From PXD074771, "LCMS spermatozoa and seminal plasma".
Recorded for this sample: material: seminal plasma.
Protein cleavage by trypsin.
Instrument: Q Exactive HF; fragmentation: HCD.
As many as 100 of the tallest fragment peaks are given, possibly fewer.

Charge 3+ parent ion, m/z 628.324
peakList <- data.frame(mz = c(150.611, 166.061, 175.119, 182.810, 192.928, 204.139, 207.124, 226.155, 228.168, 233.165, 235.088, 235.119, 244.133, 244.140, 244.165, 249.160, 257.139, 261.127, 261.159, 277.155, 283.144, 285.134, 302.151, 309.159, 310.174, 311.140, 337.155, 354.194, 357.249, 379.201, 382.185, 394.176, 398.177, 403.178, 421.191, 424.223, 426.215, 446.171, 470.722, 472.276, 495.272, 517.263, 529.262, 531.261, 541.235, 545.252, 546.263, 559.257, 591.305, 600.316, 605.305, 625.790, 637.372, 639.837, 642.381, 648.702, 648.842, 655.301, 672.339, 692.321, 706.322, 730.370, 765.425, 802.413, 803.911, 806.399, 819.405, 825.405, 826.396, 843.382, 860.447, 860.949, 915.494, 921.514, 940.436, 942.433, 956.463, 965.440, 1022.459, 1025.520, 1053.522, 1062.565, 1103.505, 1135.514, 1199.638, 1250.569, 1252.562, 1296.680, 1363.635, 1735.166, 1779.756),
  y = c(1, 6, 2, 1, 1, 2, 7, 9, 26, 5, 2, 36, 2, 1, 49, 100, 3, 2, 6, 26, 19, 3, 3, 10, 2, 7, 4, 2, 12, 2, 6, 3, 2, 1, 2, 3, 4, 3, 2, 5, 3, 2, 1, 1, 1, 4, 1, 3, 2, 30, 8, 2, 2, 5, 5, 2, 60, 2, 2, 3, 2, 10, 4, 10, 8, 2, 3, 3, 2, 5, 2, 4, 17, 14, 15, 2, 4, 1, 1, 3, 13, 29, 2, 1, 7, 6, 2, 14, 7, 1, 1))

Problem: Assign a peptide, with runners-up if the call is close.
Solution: YLFYPHFLC[+57.0215]GIDLPK
Assignment confidence: 99%
Runners-up: none

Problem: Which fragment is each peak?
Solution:
y2	244.165
y3	357.249
y4	472.276
y6	642.381
y7	802.413
y8	915.494
y9	1062.565
y10²⁺	600.316
y11	1296.680
y11²⁺	648.842
y12²⁺	730.370
y13²⁺	803.911
y14²⁺	860.447
b2	277.155
b3	424.223
y2-H2O	226.155
y10-H2O²⁺	591.305
y11-H2O²⁺	639.837
a2	249.160
internal PH-CO	207.124
internal LF-CO	233.165
internal PH	235.119
internal HF-CO	257.139
internal LF	261.159
internal FY-CO	283.144
internal HF	285.134
internal FY	311.140
internal PHF	382.185
internal FLC[+57.0215]	421.191
internal C[+57.0215]GID	446.171
internal PHFL	495.272
internal FYPH	545.252
internal PHFLC[+57.0215]	655.301

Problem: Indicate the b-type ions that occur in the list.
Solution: b2 and b3.

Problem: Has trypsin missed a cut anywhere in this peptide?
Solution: Missed sites: 0.

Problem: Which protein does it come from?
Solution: Phospholipase A2 (PLA2G10, F6YIJ4), residues 206 to 220 (other genes whose proteins hold it: 1).

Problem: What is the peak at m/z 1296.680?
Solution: m/z 1296.680 is labelled y11, which refers to the last 11 residues (PHFLCGIDLPK), charge 1+.